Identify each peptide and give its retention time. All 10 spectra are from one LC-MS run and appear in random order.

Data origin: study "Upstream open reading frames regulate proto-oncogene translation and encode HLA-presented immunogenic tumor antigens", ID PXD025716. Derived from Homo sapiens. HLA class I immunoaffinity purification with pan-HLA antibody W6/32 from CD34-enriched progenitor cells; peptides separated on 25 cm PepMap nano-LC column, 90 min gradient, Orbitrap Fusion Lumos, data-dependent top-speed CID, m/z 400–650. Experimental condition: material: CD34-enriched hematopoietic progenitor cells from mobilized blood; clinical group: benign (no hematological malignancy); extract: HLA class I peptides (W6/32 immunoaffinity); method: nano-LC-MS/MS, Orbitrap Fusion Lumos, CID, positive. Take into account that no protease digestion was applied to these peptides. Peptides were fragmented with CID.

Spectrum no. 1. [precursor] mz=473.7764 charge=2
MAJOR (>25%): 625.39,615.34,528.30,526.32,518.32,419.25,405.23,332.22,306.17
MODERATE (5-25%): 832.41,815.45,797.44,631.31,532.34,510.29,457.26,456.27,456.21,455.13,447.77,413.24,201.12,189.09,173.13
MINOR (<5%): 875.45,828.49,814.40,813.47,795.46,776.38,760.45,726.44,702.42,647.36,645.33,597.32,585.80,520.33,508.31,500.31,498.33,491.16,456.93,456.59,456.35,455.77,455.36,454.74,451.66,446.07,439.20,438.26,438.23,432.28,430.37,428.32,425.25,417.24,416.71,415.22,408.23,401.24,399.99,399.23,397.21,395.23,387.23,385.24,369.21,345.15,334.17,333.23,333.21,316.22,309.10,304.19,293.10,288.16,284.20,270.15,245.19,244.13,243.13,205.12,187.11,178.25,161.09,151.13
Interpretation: AETLLSSLL
Certainty: 0.95
Other possibilities: none
Ion assignments: 173.13 -> internal LS-CO, 201.12 -> internal LS, 245.19 -> y2, 270.15 -> internal LSS-H2O, 288.16 -> internal LSS, 332.22 -> y3, 387.23 -> a4, 397.21 -> b4-H2O, 401.24 -> y4-H2O, 415.22 -> b4, 419.25 -> y4, 457.26 -> internal ETLL, 500.31 -> a5, 510.29 -> b5-H2O, 528.30 -> b5, 532.34 -> y5, 597.32 -> b6-H2O, 615.34 -> b6, 797.44 -> b8-H2O, 815.45 -> b8
Eluted at 88.5 min

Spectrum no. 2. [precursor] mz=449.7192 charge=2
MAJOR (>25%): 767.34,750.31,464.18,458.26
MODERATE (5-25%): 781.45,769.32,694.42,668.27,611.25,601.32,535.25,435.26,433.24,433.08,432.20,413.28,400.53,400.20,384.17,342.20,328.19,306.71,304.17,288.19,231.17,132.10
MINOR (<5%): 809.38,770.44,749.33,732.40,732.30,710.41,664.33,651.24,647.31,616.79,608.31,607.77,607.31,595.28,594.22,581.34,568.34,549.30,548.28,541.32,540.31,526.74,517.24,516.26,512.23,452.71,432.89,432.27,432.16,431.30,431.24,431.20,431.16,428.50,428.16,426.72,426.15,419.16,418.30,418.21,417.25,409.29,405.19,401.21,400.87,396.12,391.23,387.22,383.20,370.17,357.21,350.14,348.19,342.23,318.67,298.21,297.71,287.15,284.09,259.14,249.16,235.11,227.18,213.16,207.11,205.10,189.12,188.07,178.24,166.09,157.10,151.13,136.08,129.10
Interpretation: AYDNFGVL
Certainty: 0.99
Other possibilities: none
Ion assignments: 129.10 -> internal GV-CO, 132.10 -> y1, 136.08 -> Imm-Y, 157.10 -> internal GV, 205.10 -> internal FG, 207.11 -> a2, 213.16 -> y2-H2O, 231.17 -> y2, 235.11 -> b2, 288.19 -> y3, 304.17 -> internal FGV, 350.14 -> b3, 417.25 -> y4-H2O, 418.21 -> internal NFGV, 435.26 -> y4, 464.18 -> b4, 549.30 -> y5, 594.22 -> b5-NH3, 611.25 -> b5, 647.31 -> y6-NH3, 651.24 -> b6-NH3, 664.33 -> y6, 668.27 -> b6, 749.33 -> b7-H2O, 750.31 -> b7-NH3, 767.34 -> b7, 809.38 -> y7-H2O
Probable co-eluting peptide: LLDVPTAAV [z=2] - 189.12 -> y2, 227.18 -> b2, 342.20 -> b3, 458.26 -> y5, 710.41 -> b7, 781.45 -> b8
Eluted at 68.1 min

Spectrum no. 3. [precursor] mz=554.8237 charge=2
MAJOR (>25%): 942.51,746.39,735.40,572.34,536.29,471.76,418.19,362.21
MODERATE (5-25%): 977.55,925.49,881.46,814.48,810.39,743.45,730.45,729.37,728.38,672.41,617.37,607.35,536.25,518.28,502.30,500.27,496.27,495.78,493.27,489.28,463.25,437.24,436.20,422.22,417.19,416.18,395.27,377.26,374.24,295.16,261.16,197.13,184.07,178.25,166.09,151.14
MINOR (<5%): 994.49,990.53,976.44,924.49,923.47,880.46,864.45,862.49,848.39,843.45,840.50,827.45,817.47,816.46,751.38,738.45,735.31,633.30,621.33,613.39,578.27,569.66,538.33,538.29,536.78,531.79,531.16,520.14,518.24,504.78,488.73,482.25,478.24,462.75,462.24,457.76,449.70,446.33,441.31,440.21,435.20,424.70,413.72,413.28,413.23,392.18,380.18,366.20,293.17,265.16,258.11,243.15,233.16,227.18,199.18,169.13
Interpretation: FLIGAGIAAYL
Certainty: 0.99
Other possibilities: none
Ion assignments: 233.16 -> a2, 243.15 -> b2-H2O, 261.16 -> b2, 295.16 -> y2, 366.20 -> y3, 374.24 -> b3, 437.24 -> y4, 502.30 -> b5, 607.35 -> y6, 672.41 -> b7, 735.40 -> y8, 743.45 -> b8, 814.48 -> b9, 977.55 -> b10
Probable co-eluting peptide: QYPFPLPVF [z=2] - 166.09 -> y1, 265.16 -> y2, 362.21 -> y3, 536.25 -> b4, 572.34 -> y5, 633.30 -> b5, 746.39 -> b6, 816.46 -> y7, 843.45 -> b7, 942.51 -> b8
Eluted at 100.2 min

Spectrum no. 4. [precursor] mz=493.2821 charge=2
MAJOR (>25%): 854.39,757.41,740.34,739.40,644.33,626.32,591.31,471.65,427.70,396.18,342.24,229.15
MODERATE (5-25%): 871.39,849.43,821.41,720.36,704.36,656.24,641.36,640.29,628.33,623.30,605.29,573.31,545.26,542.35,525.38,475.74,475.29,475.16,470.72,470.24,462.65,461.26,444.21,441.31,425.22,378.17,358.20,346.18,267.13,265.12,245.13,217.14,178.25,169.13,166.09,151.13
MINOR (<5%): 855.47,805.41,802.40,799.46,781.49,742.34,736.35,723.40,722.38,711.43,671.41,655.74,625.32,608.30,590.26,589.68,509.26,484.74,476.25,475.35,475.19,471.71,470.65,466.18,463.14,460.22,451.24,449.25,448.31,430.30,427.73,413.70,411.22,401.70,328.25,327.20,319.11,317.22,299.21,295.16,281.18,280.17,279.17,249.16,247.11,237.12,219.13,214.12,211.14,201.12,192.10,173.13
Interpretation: SVQETVLPI
Certainty: 0.99
Other possibilities: none
Ion assignments: 211.14 -> y2-H2O, 229.15 -> y2, 342.24 -> y3, 441.31 -> y4, 444.21 -> b4, 542.35 -> y5, 545.26 -> b5, 626.32 -> b6-H2O, 644.33 -> b6, 739.40 -> b7-H2O, 757.41 -> b7, 799.46 -> y7
Eluted at 67.6 min

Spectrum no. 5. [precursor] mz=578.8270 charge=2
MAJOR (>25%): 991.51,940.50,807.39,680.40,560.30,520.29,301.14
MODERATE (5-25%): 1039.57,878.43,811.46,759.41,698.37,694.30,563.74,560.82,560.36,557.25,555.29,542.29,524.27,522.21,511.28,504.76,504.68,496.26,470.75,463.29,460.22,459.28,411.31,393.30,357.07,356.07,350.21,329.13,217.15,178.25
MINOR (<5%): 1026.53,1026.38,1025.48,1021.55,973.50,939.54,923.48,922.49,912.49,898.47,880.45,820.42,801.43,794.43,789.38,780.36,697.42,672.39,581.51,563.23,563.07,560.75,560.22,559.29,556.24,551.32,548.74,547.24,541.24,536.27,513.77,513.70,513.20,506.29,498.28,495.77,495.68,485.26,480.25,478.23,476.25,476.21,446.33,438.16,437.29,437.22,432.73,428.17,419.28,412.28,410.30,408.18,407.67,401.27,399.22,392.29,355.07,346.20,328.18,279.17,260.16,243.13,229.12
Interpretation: ELIENVLEVV
Certainty: 0.98
Other possibilities: none
Ion assignments: 217.15 -> y2, 243.13 -> b2, 328.18 -> y3-H2O, 346.20 -> y3, 459.28 -> y4, 485.26 -> b4, 672.39 -> y6, 698.37 -> b6, 794.43 -> b7-NH3, 801.43 -> y7, 811.46 -> b7, 922.49 -> b8-H2O, 923.48 -> b8-NH3, 940.50 -> b8, 1021.55 -> b9-H2O, 1039.57 -> b9
Eluted at 93.7 min

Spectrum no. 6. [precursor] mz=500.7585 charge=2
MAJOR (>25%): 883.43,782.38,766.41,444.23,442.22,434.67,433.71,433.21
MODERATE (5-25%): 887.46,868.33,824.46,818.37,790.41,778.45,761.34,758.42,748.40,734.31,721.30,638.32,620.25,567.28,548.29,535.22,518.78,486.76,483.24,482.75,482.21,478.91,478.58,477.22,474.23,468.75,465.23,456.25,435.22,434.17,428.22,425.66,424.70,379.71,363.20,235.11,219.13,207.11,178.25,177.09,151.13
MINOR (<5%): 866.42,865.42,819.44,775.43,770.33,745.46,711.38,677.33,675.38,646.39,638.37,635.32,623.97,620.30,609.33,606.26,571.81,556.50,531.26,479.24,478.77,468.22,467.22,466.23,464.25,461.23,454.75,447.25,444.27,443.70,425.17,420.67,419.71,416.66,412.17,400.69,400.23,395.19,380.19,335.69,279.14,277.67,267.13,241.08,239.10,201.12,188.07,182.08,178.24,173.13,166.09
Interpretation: YAKANSFTV
Certainty: 0.99
Other possibilities: none
Ion assignments: 201.12 -> y2-H2O, 207.11 -> a2, 219.13 -> y2, 235.11 -> b2, 363.20 -> b3, 433.21 -> b8-H2O++, 433.71 -> b8-NH3++, 435.22 -> y4-H2O, 442.22 -> b8++, 531.26 -> b5-NH3, 548.29 -> b5, 567.28 -> y5, 620.30 -> y6-H2O, 635.32 -> b6, 638.32 -> y6, 748.40 -> y7-H2O, 766.41 -> y7, 782.38 -> b7, 819.44 -> y8-H2O, 865.42 -> b8-H2O, 883.43 -> b8
Eluted at 32.0 min

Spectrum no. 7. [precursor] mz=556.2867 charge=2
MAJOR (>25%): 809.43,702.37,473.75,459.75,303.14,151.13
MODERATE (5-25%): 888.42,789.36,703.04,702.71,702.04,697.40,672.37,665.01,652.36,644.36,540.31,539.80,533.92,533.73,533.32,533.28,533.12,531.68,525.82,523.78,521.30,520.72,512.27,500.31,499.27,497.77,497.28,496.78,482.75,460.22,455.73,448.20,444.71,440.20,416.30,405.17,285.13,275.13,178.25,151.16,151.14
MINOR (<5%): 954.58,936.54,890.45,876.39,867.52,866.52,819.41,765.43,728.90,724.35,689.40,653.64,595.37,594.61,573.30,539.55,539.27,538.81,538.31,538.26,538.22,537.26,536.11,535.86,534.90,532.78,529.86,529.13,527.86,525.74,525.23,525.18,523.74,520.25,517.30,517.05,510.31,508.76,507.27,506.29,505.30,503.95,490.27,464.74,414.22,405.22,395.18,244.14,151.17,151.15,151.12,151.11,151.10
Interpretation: SRTDLVHHF
Certainty: 0.99
Other possibilities: none
Ion assignments: 244.14 -> b2, 285.13 -> y2-H2O, 303.14 -> y2, 405.22 -> b7++, 440.20 -> y3, 460.22 -> b4, 464.74 -> b8-H2O++, 473.75 -> b8++, 539.27 -> y4, 573.30 -> b5, 652.36 -> y5, 672.37 -> b6, 809.43 -> b7
Eluted at 21.6 min

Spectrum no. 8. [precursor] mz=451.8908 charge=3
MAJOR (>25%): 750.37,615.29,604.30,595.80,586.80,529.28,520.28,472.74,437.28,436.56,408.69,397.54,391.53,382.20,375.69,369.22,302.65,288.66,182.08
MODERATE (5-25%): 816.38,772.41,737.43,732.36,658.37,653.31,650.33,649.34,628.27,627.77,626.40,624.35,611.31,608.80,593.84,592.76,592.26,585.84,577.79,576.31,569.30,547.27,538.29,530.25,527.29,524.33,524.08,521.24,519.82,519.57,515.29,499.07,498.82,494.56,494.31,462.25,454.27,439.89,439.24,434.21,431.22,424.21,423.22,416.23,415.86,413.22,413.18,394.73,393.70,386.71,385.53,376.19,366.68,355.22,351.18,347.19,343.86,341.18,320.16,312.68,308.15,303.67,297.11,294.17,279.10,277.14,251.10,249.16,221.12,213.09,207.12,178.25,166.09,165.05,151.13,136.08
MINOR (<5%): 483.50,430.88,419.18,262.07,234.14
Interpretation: HRFYPDKIDY
Certainty: 0.99
Other possibilities: none
Ion assignments: 136.08 -> Imm-Y, 182.08 -> y1, 221.12 -> b3++, 277.14 -> b2-NH3, 279.10 -> y2-H2O, 294.17 -> b2, 297.11 -> y2, 302.65 -> b4++, 341.18 -> internal PDK, 351.18 -> b5++, 366.68 -> y6-H2O++, 375.69 -> y6++, 408.69 -> b6++, 423.22 -> b3-H2O, 424.21 -> b3-NH3, 454.27 -> internal PDKI, 472.74 -> b7++, 520.28 -> y4-H2O, 529.28 -> b8++, 538.29 -> y4, 569.30 -> internal PDKID, 576.31 -> a4, 577.79 -> b9-H2O++, 586.80 -> b9++, 604.30 -> b4, 608.80 -> y9++, 653.31 -> y5, 732.36 -> y6-H2O, 750.37 -> y6, 816.38 -> b6
Eluted at 36.0 min

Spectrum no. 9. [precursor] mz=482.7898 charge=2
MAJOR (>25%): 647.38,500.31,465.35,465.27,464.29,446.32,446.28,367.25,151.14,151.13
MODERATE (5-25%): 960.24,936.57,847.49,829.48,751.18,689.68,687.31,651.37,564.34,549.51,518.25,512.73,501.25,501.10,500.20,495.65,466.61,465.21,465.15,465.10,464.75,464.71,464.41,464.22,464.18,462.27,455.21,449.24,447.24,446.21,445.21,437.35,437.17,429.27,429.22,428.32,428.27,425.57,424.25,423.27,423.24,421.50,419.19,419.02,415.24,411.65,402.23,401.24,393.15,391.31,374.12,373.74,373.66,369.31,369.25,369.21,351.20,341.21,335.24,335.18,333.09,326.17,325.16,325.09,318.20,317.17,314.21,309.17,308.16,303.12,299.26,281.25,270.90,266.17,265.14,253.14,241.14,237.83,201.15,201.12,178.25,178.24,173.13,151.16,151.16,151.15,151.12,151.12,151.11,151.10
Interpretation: SLLSVFSLV
Certainty: 0.99
Other possibilities: none
Ion assignments: 173.13 -> a2, 201.12 -> b2, 314.21 -> b3, 318.20 -> y3, 401.24 -> b4, 465.27 -> y4, 500.31 -> b5, 564.34 -> y5, 647.38 -> b6, 651.37 -> y6, 829.48 -> b8-H2O, 847.49 -> b8
Eluted at 106.4 min

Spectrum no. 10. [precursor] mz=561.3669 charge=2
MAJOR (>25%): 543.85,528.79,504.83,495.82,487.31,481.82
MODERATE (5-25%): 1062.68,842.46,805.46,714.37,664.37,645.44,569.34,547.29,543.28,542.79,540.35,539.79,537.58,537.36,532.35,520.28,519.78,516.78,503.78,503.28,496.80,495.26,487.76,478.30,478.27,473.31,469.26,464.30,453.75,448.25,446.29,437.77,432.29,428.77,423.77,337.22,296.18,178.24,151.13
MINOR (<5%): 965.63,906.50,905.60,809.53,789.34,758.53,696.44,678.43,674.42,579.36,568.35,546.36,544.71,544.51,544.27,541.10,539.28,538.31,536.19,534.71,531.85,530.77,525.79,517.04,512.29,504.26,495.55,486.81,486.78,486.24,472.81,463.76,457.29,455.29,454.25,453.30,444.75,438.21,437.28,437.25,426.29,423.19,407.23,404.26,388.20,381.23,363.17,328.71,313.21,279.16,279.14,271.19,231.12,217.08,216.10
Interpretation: RRLKHSLVL
Certainty: 0.99
Other possibilities: none
Ion assignments: 296.18 -> b2-NH3, 313.21 -> b2, 337.22 -> b5-H2O++, 381.23 -> b6-NH3++, 426.29 -> b3, 437.25 -> internal HSLV, 437.28 -> b7-H2O++, 437.77 -> b7-NH3++, 446.29 -> b7++, 486.81 -> b8-H2O++, 487.31 -> b8-NH3++, 495.82 -> b8++, 537.36 -> b4-NH3, 568.35 -> y5, 674.42 -> b5-NH3, 678.43 -> y6-H2O, 696.44 -> y6, 809.53 -> y7, 965.63 -> y8
Eluted at 17.1 min